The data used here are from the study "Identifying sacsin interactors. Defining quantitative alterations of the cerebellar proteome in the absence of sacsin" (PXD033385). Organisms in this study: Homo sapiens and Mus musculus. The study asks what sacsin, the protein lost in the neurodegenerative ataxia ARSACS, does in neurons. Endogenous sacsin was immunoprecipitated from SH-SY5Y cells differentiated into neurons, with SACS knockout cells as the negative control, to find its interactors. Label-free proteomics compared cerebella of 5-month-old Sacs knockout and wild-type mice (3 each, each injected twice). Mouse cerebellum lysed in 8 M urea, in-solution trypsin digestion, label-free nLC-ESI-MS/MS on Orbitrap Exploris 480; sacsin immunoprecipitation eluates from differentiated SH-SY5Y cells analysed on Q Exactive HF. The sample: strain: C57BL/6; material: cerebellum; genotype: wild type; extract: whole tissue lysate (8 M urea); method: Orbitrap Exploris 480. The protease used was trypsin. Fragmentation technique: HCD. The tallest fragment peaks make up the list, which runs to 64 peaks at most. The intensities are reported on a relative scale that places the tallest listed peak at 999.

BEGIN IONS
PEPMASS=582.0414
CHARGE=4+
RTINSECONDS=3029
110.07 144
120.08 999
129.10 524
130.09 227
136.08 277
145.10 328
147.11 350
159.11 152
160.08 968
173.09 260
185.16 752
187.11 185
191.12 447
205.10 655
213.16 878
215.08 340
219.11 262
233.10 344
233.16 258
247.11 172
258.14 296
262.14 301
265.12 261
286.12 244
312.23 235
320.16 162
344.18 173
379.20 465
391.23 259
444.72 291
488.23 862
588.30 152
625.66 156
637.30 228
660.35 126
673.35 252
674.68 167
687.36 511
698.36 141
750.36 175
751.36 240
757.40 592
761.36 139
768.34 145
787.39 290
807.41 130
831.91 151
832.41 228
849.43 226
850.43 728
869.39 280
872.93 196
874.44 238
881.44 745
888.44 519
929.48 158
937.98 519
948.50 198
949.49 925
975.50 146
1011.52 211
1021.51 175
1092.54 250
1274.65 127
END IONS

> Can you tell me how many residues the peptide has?
21 residues in total.

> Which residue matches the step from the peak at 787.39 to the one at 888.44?
That is a gap of 101.05, so it matches threonine (T) (residue mass 101.05).

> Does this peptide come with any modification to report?
No, none to report.

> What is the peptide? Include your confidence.
MTAFIVERDFGGITNGKPEDK [confident]

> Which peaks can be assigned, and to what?
mz,ion
120.08,Imm-F
488.23,y4+
881.44,y16++
205.10,a2+
129.10,y1-H2O+
937.98,y17++
888.44,y8+
147.11,y1+
233.10,b2+
215.08,b2-H2O+
262.14,y2+
444.72,y8++
787.39,y7+
673.35,y6+
286.12,b3-H2O+
832.41,y15++ iso1
130.09,y1-NH3+
1011.52,y18++
948.50,b8+
872.93,y16-NH3++
674.68,y18+++
320.16,int(TAF)
929.48,y17-NH3++
625.66,y17+++
831.91,y15++
698.36,y19+++

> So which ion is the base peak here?
For m/z 120.08, the assignment is Imm-F: the immonium ion of phenylalanine.